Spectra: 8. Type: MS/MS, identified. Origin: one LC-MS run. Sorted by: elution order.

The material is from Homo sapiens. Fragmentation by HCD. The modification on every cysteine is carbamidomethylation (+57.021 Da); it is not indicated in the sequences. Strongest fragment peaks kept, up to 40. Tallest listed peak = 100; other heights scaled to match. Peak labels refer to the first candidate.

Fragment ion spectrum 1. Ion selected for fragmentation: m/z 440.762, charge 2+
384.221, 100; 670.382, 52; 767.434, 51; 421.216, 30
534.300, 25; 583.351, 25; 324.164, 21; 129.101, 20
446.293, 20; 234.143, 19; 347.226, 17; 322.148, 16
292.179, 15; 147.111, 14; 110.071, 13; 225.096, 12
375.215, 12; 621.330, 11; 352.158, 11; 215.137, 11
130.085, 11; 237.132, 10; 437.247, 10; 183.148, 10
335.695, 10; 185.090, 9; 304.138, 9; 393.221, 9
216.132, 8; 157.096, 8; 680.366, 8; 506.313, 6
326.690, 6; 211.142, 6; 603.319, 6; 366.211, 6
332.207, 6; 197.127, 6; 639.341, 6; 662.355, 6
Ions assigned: 147.111 y1 | 234.143 y2 | 347.226 y3 | 446.293 y4 | 583.351 y5 | 292.179 y5++ | 670.382 y6 | 335.695 y6++ | 767.434 y7 | 384.221 y7++ | 211.142 b2 | 534.300 b5 | 129.101 y1-H2O | 130.085 y1-NH3 | 216.132 y2-H2O | 215.137 y4-NH3++ | 326.690 y6-H2O++ | 375.215 y7-H2O++ | 183.148 a2 | 157.096 internal PS-CO | 185.090 internal PS | 225.096 internal SH | 237.132 internal HV | 304.138 internal PSH-H2O | 322.148 internal PSH | 324.164 internal SHV | 421.216 internal PSHV | 437.247 internal SHVL | 621.330 internal PSHVLS | 110.071 imm H
First choice: IPSHVLSK
Probability: 0.99
Theoretical neutral mass: 879.5178 Da | Bond coverage: 7 of 7 | Protein's organism: Homo sapiens | Precursor neutral mass: 879.509 Da

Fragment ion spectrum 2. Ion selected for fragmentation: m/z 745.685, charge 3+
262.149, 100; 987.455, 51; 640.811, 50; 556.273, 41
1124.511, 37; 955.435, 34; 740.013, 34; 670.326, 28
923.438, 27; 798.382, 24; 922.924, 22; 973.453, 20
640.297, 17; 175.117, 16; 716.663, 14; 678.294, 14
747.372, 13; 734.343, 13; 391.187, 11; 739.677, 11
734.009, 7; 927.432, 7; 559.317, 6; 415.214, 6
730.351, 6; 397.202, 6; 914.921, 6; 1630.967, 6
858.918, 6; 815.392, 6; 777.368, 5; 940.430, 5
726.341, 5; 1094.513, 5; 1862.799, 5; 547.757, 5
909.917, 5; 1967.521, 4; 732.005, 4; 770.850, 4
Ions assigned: 175.117 y1 | 262.149 y2 | 391.187 y3 | 678.294 y6 | 777.368 y7 | 940.430 y8 | 1124.511 y10 | 640.811 y11++ | 798.382 y14++ | 670.326 y17+++ | 640.297 b5 | 955.435 b8 | 556.273 b9++ | 987.455 b17++ | 1094.513 b9-NH3 | 547.757 b9-NH3++ | 739.677 precursor-H2O+++ | 740.013 precursor-NH3+++
First choice: PERQESLDRPSYVASEESR
Probability: 0.99
Theoretical neutral mass: 2234.0564 Da | Bond coverage: 10 of 18 | Protein's organism: Homo sapiens | Precursor neutral mass: 2234.033 Da

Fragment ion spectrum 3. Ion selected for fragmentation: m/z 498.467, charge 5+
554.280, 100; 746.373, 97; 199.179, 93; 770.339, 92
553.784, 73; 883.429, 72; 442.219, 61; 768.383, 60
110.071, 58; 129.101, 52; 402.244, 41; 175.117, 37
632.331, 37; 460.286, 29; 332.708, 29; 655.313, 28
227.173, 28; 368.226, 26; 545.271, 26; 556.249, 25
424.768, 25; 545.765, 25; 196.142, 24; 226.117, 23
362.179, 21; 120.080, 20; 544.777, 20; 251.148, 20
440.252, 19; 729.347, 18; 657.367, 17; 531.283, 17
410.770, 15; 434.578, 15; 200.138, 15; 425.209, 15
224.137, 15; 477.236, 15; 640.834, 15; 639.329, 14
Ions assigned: 175.117 y1 | 402.244 y3 | 531.283 y4 | 632.331 y5 | 746.373 y6 | 883.429 y7 | 442.219 y7++ | 640.834 y11++ | 332.708 b6++ | 368.226 b7++ | 424.768 b8++ | 460.286 b9++ | 729.347 y6-NH3 | 553.784 y9-H2O++ | 554.280 y9-NH3++ | 199.179 internal LL-CO | 227.173 internal LL | 251.148 internal LH | 110.071 imm H
First choice: KTALLHALASSDGVQIHNTENIR
Probability: 0.99
Theoretical neutral mass: 2487.3194 Da | Bond coverage: 11 of 22 | Protein's organism: Homo sapiens | Precursor neutral mass: 2487.299 Da

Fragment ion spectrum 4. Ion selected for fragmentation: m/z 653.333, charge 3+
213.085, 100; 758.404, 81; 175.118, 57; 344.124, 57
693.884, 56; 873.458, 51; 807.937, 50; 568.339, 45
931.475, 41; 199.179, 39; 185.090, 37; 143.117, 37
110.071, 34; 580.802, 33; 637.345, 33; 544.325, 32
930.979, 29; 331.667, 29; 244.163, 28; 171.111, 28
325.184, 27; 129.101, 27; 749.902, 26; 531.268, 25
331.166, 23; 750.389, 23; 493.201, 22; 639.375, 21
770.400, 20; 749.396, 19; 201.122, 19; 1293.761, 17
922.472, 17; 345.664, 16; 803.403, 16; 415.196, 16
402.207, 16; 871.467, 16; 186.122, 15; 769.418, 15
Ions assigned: 175.118 y1 | 544.325 y4 | 531.268 y9++ | 580.802 y10++ | 637.345 y11++ | 693.884 y12++ | 758.404 y13++ | 807.937 y14++ | 873.458 y15++ | 930.979 y16++ | 213.085 b2 | 344.124 b3 | 749.396 y13-H2O++ | 185.090 a2 | 110.071 imm H | 749.902 y13-H2O++ isotope | 931.475 y16++ isotope
First choice: PDMVELLVHHGADVNRR
Probability: 0.99
Theoretical neutral mass: 1956.9952 Da | Bond coverage: 10 of 16 | Protein's organism: Homo sapiens | Precursor neutral mass: 1956.977 Da

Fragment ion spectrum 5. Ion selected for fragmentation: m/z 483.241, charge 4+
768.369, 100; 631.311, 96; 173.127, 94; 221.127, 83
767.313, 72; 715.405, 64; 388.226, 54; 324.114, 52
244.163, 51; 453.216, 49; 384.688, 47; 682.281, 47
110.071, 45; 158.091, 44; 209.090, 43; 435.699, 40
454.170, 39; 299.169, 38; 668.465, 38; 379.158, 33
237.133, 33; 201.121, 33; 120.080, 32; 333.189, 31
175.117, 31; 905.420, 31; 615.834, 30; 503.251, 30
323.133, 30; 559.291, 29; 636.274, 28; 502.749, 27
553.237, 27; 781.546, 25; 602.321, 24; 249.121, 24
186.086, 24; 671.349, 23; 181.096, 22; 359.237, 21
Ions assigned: 175.117 y1 | 388.226 y3 | 503.251 y4 | 631.311 y6 | 768.369 y7 | 384.688 y7++ | 905.420 y8 | 453.216 y8++ | 502.749 y9++ | 559.291 y10++ | 615.834 y11++ | 158.091 y1-NH3 | 671.349 y12-H2O++ | 209.090 b2-NH3 | 323.133 b3-H2O | 324.114 b3-NH3 | 454.170 b4-H2O | 553.237 b5-H2O | 682.281 b6-H2O | 237.133 internal VH | 110.071 imm H
First choice: QPDMVELLVHHGADVNR
Probability: 0.99
Theoretical neutral mass: 1928.9527 Da | Bond coverage: 9 of 16 | Protein's organism: Homo sapiens | Precursor neutral mass: 1928.935 Da

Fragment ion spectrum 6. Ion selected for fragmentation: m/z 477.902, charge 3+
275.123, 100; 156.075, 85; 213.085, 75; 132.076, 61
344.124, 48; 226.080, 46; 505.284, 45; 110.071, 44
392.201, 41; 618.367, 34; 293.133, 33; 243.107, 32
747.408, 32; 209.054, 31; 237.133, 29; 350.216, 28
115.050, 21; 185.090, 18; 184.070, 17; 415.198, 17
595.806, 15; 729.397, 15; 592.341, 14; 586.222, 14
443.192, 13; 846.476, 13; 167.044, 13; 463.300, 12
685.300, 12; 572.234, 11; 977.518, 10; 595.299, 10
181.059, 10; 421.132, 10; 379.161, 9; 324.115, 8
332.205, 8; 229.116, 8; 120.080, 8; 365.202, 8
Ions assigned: 156.075 y1 | 293.133 y2 | 392.201 y3 | 505.284 y4 | 618.367 y5 | 747.408 y6 | 846.476 y7 | 977.518 y8 | 595.299 y10++ | 243.107 b2 | 586.222 b5 | 275.123 y2-H2O | 729.397 y6-H2O | 365.202 y6-H2O++ | 226.080 b2-NH3 | 185.090 internal PD-CO | 213.085 internal PD | 229.116 internal VE | 237.133 internal VH | 344.124 internal PDM | 350.216 internal LVH | 443.192 internal PDMV | 463.300 internal LLVH | 572.234 internal PDMVE | 110.071 imm H
First choice: NQPDMVELLVHH
Probability: 0.99
Theoretical neutral mass: 1430.6976 Da | Bond coverage: 9 of 11 | Protein's organism: Homo sapiens | Precursor neutral mass: 1430.684 Da

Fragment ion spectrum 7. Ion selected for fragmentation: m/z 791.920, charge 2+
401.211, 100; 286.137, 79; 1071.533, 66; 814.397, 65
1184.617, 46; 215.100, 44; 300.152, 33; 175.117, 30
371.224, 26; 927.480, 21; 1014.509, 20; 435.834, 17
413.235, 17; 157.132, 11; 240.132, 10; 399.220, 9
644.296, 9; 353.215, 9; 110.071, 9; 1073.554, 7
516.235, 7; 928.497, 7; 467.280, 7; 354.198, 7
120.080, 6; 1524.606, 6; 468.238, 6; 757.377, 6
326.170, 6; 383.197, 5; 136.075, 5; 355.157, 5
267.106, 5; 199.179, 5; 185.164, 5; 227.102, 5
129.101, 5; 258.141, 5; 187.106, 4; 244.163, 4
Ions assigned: 175.117 y1 | 401.211 y3 | 516.235 y4 | 644.296 y5 | 757.377 y6 | 814.397 y7 | 927.480 y8 | 1014.509 y9 | 1071.533 y10 | 1184.617 y11 | 215.100 b2 | 286.137 b3 | 399.220 b4 | 383.197 y3-H2O | 187.106 a2 | 258.141 a3 | 371.224 a4 | 227.102 internal PE | 300.152 internal DAI | 413.235 internal DAIL
First choice: VDAILGSLGIQDPER
Probability: 0.99
Theoretical neutral mass: 1581.8362 Da | Bond coverage: 12 of 14 | Protein's organism: Homo sapiens | Precursor neutral mass: 1581.825 Da

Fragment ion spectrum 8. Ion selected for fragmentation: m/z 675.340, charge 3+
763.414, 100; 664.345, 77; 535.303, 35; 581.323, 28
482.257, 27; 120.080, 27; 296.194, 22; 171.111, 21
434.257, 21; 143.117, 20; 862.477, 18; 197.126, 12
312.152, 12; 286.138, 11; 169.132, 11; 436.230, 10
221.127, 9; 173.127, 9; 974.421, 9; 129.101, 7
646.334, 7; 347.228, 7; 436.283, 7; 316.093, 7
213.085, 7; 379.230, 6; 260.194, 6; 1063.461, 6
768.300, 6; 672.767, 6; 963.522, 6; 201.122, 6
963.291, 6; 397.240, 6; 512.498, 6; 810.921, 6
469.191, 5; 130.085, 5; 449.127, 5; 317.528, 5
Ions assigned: 260.194 y2 | 347.228 y3 | 434.257 y4 | 535.303 y5 | 664.345 y6 | 763.414 y7 | 862.477 y8 | 963.522 y9 | 129.101 y1-H2O | 130.085 y1-NH3 | 646.334 y6-H2O | 169.132 internal PV-CO | 173.127 internal VT-CO | 197.126 internal PV | 201.122 internal VT | 213.085 internal DP | 296.194 internal PVV | 312.152 internal DPV | 397.240 internal PVVT | 120.080 imm F
First choice: [+42.0106]-ADPVVTFCETVVETSSLK
Probability: 0.90
Theoretical neutral mass: 2022.9820 Da | Bond coverage: 8 of 17 | Protein's organism: Homo sapiens | Precursor neutral mass: 2022.998 Da